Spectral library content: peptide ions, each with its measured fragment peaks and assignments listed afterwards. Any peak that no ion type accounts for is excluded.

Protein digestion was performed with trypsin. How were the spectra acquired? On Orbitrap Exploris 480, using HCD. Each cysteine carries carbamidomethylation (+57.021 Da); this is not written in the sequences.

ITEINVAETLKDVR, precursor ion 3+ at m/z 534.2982
```text
175.119: 35 y(1)
187.143: 66 a(2)
197.127: 65 b(2)-H2O
215.138: 99 b(2)
274.186: 100 y(2)
326.170: 19 b(3)-H2O
357.173: 18 EIN internal
731.437: 18 y(6)
860.479: 32 y(7)
931.515: 84 y(8)
1030.580: 20 y(9)
1144.626: 31 y(10)
```
Match probability: 0.90

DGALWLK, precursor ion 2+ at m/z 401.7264
```text
129.065: 12 GA internal
129.101: 65 y(1)-H2O
130.085: 49 y(1)-NH3
145.060: 47 a(2)
147.112: 87 y(1)
157.132: 28 AL-CO internal
159.091: 56 immonium W
173.055: 100 b(2)
185.128: 15 AL internal
242.185: 11 y(2)-H2O
244.091: 31 b(3)
260.195: 79 y(2)
272.173: 40 LW-CO internal
300.169: 48 LW internal
371.204: 13 ALW internal
446.273: 53 y(3)
559.355: 54 y(4)
630.392: 18 y(5)
```
Match probability: 0.98

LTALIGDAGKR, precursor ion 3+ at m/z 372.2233
```text
175.119: 74 y(1)
187.144: 30 a(2)
197.128: 41 b(2)-H2O
215.139: 21 b(2)
286.175: 17 b(3)
355.234: 28 ALIG internal
358.705: 18 y(7)++
431.271: 50 y(4)
529.272: 18 y(5)-NH3
603.319: 100 y(6)
716.403: 59 y(7)
829.491: 16 y(8)
```
Match probability: 0.99

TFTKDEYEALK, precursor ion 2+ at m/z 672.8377
```text
120.081: 29 immonium F
129.102: 94 y(1)-H2O
130.086: 24 y(1)-NH3
136.075: 17 immonium Y
147.112: 54 y(1)
221.128: 100 a(2)
230.149: 13 TK internal
249.123: 47 b(2)
260.196: 13 y(2)
498.254: 11 y(8)++
548.779: 13 y(9)++
867.405: 32 y(7)
995.502: 17 y(8)
1096.552: 32 y(9)
```
Match probability: 0.99

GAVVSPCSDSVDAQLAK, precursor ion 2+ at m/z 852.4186
```text
129.102: 23 y(1)-H2O
133.042: 12 immonium C(cam)
147.112: 17 y(1)
187.107: 16 VS internal
200.139: 9 a(3)
218.149: 11 y(2)
228.134: 100 b(3)
258.088: 14 PC internal
299.207: 11 a(4)
327.203: 19 b(4)
331.232: 8 y(3)
386.239: 8 a(5)
414.232: 10 b(5)
460.147: 11 PCSD internal
530.329: 21 y(5)
645.355: 21 y(6)
645.801: 58 y(12)++
689.313: 13 y(13)++
831.463: 15 y(8)
946.478: 12 y(9)
1033.510: 26 y(10)
1193.547: 18 y(11)
1290.595: 86 y(12)
1377.626: 54 y(13)
1476.698: 8 y(14)
```
Match probability: 0.99